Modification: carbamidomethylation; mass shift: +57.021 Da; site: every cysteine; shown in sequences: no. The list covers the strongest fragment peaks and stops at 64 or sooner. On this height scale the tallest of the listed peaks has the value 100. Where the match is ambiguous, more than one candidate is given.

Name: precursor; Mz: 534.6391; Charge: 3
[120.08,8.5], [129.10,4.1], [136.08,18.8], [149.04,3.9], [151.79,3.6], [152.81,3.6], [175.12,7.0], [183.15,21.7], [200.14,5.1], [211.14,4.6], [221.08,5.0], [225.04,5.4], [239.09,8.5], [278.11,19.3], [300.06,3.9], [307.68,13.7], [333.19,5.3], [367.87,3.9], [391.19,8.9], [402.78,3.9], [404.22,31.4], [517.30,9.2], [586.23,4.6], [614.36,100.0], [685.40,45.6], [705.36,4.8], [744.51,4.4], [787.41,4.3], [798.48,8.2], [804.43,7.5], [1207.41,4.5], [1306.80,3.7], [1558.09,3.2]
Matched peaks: 175.12 [y1] | 333.19 [y3] | 404.22 [y4] | 517.30 [y5] | 614.36 [y6] | 307.68 [y6++] | 685.40 [y7] | 798.48 [y8] | 278.11 [b2] | 391.19 [b3] | 705.36 [b6] | 804.43 [b7] | 1306.80 [y13-H2O] | 787.41 [b7-NH3] | 183.15 [internal-PI-CO] | 211.14 [internal-PI] | 136.08 [imm. Y]
Ranking:
#1 YNILSNVIAPIAASR: near certain, 99%
Modified residues: none
Explained intensity: 81%
Backbone bonds with an ion: 10 of 14
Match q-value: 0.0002
Taxon: Verticillium dahliae

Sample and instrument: Species: Verticillium dahliae JR2. Sample conditions: strain: JR2; material: mycelium; medium: simulated xylem medium; time: 2 days; extract: GFP pull-down eluate. The peptides come from proteins digested with trypsin. Tandem mass spectra were obtained on Q Exactive HF. Fragment peaks have been charge-reduced to 1+ wherever their charge could be determined.